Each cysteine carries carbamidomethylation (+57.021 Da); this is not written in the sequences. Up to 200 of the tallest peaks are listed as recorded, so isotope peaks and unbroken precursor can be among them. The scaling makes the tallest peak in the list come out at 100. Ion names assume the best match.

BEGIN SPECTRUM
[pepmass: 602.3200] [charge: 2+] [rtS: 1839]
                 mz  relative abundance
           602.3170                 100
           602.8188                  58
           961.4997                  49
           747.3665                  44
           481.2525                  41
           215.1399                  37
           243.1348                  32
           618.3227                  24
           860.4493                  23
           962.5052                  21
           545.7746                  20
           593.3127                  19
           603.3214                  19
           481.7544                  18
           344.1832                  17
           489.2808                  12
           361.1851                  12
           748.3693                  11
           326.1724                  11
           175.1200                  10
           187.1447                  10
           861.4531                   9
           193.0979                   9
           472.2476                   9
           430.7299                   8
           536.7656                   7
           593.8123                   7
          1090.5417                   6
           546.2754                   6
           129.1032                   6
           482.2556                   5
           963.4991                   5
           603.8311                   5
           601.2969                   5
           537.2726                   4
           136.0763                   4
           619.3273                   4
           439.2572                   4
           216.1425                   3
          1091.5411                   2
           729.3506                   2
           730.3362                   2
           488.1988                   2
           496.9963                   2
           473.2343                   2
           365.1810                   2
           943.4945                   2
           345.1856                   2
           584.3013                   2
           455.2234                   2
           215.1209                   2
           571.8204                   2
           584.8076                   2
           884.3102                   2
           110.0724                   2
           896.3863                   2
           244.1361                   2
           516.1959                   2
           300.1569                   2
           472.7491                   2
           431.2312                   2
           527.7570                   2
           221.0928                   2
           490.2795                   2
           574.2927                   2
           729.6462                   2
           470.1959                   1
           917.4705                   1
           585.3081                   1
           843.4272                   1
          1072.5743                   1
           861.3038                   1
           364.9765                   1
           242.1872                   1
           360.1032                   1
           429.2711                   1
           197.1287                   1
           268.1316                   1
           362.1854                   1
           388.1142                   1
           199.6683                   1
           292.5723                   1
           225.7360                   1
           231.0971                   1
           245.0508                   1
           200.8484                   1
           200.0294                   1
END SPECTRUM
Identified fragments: 175.1200 (y1); 215.1399 (a2); 216.1425 (a2 13C); 231.0971 (internal ET); 243.1348 (b2); 244.1361 (b2 13C); 326.1724 (b3-H2O); 344.1832 (b3); 345.1856 (b3 13C); 361.1851 (y3); 362.1854 (y3 13C); 365.1810 (y6-H2O 2+); 430.7299 (y7 2+); 431.2312 (y7 2+ 13C); 439.2572 (b4-H2O); 481.2525 (y8 2+); 481.7544 (y8 2+ 13C); 482.2556 (y8 2+ 13C2); 489.2808 (y4); 490.2795 (y4 13C); 536.7656 (y9-H2O 2+); 545.7746 (y9 2+); 546.2754 (y9 2+ 13C); 593.3127 (parent-H2O 2+); 593.8123 (parent-H2O 2+ 13C); 602.3170 (parent 2+); 602.8188 (parent 2+ 13C); 603.3214 (parent 2+ 13C2); 618.3227 (y5); 619.3273 (y5 13C); 729.3506 (y6-H2O); 730.3362 (y6-NH3); 747.3665 (y6); 748.3693 (y6 13C); 843.4272 (y7-NH3); 860.4493 (y7); 861.4531 (y7 13C); 943.4945 (y8-H2O); 961.4997 (y8); 962.5052 (y8 13C); 1090.5417 (y9); 1091.5411 (y9 13C)
Sequence: LETLQ(deam)EKGER 90%
Mods: deamidation on Q5
Elemental formula: C50H86N14O20
Mass error: +9.3 ppm
Share of listed intensity explained: 85%
Backbone bonds with an ion: 8 of 9
Source protein: Glutamate--cysteine ligase catalytic subunit (GCLC, P48506)
Organism: Homo sapiens
Residues whose order the peaks leave open: G8-E9

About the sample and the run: Sample organism: Homo sapiens. Fragment ions were generated by HCD.